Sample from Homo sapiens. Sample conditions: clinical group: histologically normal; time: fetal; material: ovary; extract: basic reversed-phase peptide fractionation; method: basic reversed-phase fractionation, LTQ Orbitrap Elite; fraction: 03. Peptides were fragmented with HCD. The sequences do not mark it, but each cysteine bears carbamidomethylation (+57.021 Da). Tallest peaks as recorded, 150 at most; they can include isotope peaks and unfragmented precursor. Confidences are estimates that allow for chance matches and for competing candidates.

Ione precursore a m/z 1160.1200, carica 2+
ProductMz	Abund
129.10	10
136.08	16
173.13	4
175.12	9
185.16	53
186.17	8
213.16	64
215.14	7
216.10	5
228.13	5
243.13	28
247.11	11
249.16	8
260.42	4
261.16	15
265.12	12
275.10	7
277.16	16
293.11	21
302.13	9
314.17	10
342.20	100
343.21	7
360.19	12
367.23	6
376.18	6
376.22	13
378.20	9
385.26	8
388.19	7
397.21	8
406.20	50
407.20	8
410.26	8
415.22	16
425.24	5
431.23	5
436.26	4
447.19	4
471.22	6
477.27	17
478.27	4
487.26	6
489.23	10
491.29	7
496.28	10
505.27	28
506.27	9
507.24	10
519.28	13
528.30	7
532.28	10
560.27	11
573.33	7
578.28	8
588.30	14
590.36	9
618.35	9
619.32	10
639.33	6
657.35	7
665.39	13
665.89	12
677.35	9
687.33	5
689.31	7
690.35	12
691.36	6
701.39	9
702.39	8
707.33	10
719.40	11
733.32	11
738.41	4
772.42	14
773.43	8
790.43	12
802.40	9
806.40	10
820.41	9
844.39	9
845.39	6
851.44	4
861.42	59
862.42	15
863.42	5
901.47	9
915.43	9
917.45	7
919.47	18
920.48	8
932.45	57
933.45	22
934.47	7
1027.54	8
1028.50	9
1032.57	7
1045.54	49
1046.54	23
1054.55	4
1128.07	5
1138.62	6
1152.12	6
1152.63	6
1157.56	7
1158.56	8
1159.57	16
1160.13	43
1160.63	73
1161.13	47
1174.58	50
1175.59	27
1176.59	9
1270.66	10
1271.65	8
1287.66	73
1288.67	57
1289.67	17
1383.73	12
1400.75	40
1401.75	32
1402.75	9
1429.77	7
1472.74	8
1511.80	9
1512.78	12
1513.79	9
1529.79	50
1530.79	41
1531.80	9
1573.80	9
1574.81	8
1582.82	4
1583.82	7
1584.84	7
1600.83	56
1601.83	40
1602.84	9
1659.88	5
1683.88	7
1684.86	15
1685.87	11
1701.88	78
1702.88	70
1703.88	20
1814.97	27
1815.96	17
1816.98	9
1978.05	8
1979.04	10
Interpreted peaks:
* 261.16 = y2 +NK
* 376.18 = y3 +D
* 532.28 = y4 +R
* 619.32 = y5 +S
* 690.35 = y6 +A
* 861.42 = y8 +GN
* 932.45 = y9 +A
* 1045.54 = y10 +L
* 1174.58 = y11 +E
* 1287.66 = y12 +L
* 1400.75 = y13 +I
* 1529.79 = y14 +E
* 1600.83 = y15 +A
* 1701.88 = y16 +T
* 851.44 = y16++
* 1814.97 = y17 +L
* 213.16 = b2 +VL
* 342.20 = b3 +E
* 505.27 = b4 +Y
* 618.35 = b5 +L
* 719.40 = b6 +T
* 790.43 = b7 +A
* 919.47 = b8 +E
* 1032.57 = b9 +I
* 129.10 = y1-H2O
* 844.39 = y8-NH3
* 915.43 = y9-NH3
* 1027.54 = y10-H2O
* 1028.50 = y10-NH3
* 1157.56 = y11-NH3
* 1383.73 = y13-NH3
* 1582.82 = y15-H2O
* 1684.86 = y16-NH3
* 487.26 = b4-H2O
* 701.39 = b6-H2O
* 772.42 = b7-H2O
* 901.47 = b8-H2O
* 1683.88 = b16-NH3
* 185.16 = a2
* 477.27 = a4
* 590.36 = a5
* 215.14 = internal LT
* 243.13 = internal LE
* 249.16 = internal YL-CO
* 265.12 = internal EY-CO
* 275.10 = internal EY-H2O
* 277.16 = internal YL
* 293.11 = internal EY
* 302.13 = internal TAE
* 314.17 = internal AEI
* 360.19 = internal YLT-H2O
* 378.20 = internal YLT
* 388.19 = internal LEY-H2O
* 406.20 = internal LEY
* 415.22 = internal LTAE
* 507.24 = internal EYLT
* 519.28 = internal LEYL
* 136.08 = immonium Y
* 186.17 = a2 isotope
* 343.21 = b3 isotope
* 407.20 = internal LEY isotope
* 478.27 = a4 isotope
* 506.27 = b4 isotope
* 702.39 = b6-H2O isotope
* 773.43 = b7-H2O isotope
* 845.39 = y8-NH3 isotope
* 862.42 = y8 isotope
* 863.42 = y8 2nd isotope
* 920.48 = b8 isotope
* 933.45 = y9 isotope
* 1046.54 = y10 isotope
* 1158.56 = y11-NH3 isotope
* 1175.59 = y11 isotope
* 1176.59 = y11 2nd isotope
* 1288.67 = y12 isotope
* 1289.67 = y12 2nd isotope
* 1401.75 = y13 isotope
* 1402.75 = y13 2nd isotope
* 1530.79 = y14 isotope
* 1531.80 = y14 2nd isotope
* 1583.82 = y15-H2O isotope
* 1601.83 = y15 isotope
* 1602.84 = y15 2nd isotope
* 1685.87 = y16-NH3 isotope
* 1702.88 = y16 isotope
* 1703.88 = y16 2nd isotope
* 1815.96 = y17 isotope
Call: VLEYLTAEILELAGNASRDNK
Conf.: 99%
Chemical formula: C101H167N27O35
Calculated monoisotopic mass: 2318.2118 Da
Mass error: +5.9 ppm
Share of listed intensity explained: 74%
From protein: Histone H2A type 1-A (H2AC1, Q96QV6)
Precursor neutral mass: 2318.225 Da
Residues whose order the peaks leave open: V1-L2, G14-N15, N20-K21